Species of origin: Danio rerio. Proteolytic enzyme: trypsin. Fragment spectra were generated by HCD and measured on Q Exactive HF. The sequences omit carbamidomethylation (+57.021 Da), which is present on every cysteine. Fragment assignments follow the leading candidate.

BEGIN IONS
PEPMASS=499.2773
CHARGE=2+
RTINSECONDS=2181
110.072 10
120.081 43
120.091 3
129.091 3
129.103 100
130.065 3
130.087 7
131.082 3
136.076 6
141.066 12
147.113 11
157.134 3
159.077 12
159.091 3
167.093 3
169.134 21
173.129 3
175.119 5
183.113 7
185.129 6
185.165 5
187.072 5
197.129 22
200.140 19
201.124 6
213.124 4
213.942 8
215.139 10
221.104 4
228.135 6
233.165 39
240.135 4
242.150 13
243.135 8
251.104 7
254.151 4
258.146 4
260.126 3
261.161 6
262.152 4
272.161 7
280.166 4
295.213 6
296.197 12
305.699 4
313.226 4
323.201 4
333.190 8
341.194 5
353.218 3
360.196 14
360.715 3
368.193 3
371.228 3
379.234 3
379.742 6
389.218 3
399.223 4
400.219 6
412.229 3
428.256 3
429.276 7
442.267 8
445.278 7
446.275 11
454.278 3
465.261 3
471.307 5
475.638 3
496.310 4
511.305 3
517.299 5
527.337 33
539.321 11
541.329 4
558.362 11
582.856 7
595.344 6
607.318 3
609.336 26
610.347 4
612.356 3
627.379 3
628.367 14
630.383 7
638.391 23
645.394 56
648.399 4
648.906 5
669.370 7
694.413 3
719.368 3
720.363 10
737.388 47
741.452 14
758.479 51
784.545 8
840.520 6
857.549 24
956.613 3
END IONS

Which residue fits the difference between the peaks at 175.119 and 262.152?
The spacing comes out at 87.033. That corresponds to serine (S), residue mass 87.032.

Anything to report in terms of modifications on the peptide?
No, none to report.

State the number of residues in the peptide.
It has 8 residues.

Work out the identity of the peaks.
ion	m/z
y1	175.12
y2	262.15
y3	333.19
y4	446.28
y5	609.34
y6	737.39
b2	261.16
b3	389.22
y4-H2O	428.26
y6-NH3	720.36
y6-H2O^2	360.20
b6-NH3	719.37
a2	233.17
int LAS-H2O	254.15
int LAS	272.16
immonium F	120.08
immonium Y	136.08

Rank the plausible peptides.
FIQYLASR
Confidence in the match: 0.99
Competing matches: nothing close

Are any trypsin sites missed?
Zero.